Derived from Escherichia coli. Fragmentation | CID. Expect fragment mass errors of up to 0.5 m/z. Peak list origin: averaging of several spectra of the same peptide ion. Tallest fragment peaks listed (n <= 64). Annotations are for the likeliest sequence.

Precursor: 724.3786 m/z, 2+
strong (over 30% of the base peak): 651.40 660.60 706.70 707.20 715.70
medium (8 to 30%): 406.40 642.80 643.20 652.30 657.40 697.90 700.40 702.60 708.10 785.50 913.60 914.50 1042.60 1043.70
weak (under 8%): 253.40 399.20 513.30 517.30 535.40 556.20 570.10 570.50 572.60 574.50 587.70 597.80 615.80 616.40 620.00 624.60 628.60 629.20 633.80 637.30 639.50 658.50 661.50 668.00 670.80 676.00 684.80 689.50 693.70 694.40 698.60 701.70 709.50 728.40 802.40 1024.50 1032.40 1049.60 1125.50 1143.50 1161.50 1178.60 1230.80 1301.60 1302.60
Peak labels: y4 at 406.40, y5 at 535.40, y11 at 1049.60, y12 at 1178.60, y13^2+ at 668.00, b3 at 399.20, b5 at 570.50, b6 at 657.40, b7 at 728.40, b8 at 785.50, b9 at 913.60, b10 at 1042.60, b12 at 1230.80, b13 at 1301.60, b13^2+ at 651.40, y5-H2O at 517.30, b2-NH3 at 253.40, b6-H2O at 639.50, a7 at 700.40, prec-H2O^2+ at 715.70, b6 iso1 at 658.50, b9 iso1 at 914.50, b10 iso1 at 1043.70, b13 iso1 at 1302.60
Assignment: LREGNSAGKETSAK
Assignment confidence: 99%
Modified residues: none
Formula: C58H102N20O23
Calculated mass: 1446.7427 Da
Matched intensity: 44%
Backbone bonds with an ion: 11 of 13
Order not shown by the fragments: G4-N5, T11-S12